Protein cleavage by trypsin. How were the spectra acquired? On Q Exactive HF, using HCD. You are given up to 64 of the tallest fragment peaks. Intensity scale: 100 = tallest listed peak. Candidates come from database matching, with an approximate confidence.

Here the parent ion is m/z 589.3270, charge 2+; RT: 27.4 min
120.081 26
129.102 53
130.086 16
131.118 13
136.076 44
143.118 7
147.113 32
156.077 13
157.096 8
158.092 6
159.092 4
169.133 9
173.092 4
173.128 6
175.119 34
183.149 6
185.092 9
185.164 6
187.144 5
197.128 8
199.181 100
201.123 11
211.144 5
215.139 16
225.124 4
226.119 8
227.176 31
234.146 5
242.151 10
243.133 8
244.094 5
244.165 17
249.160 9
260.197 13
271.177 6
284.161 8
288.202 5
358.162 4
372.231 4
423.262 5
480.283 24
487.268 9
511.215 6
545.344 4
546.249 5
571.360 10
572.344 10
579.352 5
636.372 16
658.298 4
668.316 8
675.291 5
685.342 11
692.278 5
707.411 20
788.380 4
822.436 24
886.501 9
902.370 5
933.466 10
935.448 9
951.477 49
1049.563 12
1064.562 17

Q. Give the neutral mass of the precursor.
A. That works out to 1176.639 Da: (m/z − 1.00728) × 2.

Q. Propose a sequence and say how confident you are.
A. ILEDAGVGYIK (secure)

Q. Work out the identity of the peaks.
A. 147.113 [y1]; 260.197 [y2]; 423.262 [y3]; 480.283 [y4]; 579.352 [y5]; 636.372 [y6]; 707.411 [y7]; 822.436 [y8]; 951.477 [y9]; 1064.562 [y10]; 227.176 [b2]; 129.102 [y1-H2O]; 130.086 [y1-NH3]; 933.466 [y9-H2O]; 199.181 [a2]; 157.096 [internal GV]; 215.139 [internal LE-CO]; 225.124 [internal LE-H2O]; 243.133 [internal LE]; 244.094 [internal DAG]; 358.162 [internal LED]; 136.076 [imm(Y)]

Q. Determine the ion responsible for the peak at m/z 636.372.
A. The ion y6 gives the peak at m/z 636.372; it corresponds to the last 6 residues (GVGYIK), charge 1+.

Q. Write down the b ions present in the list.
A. b2.